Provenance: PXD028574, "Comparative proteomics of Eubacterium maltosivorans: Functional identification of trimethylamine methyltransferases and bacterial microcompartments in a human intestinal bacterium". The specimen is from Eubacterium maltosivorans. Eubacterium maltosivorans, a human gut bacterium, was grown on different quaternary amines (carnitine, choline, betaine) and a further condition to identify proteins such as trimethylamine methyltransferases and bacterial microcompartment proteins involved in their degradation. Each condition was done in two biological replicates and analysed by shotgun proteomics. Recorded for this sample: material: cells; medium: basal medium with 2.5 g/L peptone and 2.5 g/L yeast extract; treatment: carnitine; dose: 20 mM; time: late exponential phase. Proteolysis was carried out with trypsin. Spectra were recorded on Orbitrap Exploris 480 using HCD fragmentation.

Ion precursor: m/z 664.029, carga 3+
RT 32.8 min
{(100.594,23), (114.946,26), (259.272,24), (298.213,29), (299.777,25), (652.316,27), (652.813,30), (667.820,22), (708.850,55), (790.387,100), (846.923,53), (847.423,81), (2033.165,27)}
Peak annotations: y12++ 652.316; y13++ 708.850; y14++ 790.387; y15++ 846.923; b3 298.213; y12++ 13C 652.813; y15++ 13C 847.423
Possible sequences:
  LAILYLDSDDDAAAIVRR, probability 60%
Neutral mass: 1989.065 Da